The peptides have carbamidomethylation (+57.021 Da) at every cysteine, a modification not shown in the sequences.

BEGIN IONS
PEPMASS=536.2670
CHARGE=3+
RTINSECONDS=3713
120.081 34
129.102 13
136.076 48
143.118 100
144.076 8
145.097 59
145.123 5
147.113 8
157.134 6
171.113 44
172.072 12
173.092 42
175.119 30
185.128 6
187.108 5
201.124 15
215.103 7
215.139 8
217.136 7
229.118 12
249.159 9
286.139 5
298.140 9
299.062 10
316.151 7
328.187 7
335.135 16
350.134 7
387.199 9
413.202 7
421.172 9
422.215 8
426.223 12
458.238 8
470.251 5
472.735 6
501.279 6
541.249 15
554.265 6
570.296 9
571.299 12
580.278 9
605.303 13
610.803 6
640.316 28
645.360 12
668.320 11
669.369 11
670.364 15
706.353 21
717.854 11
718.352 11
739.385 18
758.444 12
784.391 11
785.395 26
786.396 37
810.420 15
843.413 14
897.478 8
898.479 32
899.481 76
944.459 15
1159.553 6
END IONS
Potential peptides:
- TAVDLYTHTFAPDR [confident, 99%]
Calculated mass: 1605.7787 Da
Share of listed intensity explained: 34%
Protein match: Alcohol dehydrogenase 3 (GL50803_003593, E2RTP3)
Residues: 132-145
Order taken from the database: T1-A2, D4-L5, P12-D13
Annotated peaks: y1 = 175.12 | y3 = 387.20 | y4 = 458.24 | y5 = 605.30 | y6 = 706.35 | y7 = 843.41 | y8 = 944.46 | y8^2+ = 472.74 | y9^2+ = 554.27 | y11^2+ = 668.32 | y12^2+ = 717.85 | b2 = 173.09 | b11^2+ = 610.80 | y7-H2O^2+ = 413.20 | a2 = 145.10 | int(AVD) = 286.14 | int(VDL) = 328.19 | immonium F = 120.08 | immonium Y = 136.08 | y12^2+ 13C = 718.35

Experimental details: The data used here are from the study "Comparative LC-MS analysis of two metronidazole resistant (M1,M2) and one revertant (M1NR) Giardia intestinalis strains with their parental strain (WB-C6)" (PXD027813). The sample was prepared from Giardia lamblia ATCC 50803. Experimental condition: material: trophozoite cells; medium: TYI-S-33; strain: WB-C6; genotype: parental, metronidazole sensitive. The protease used was trypsin. How were the spectra acquired? On Q Exactive Plus, using HCD.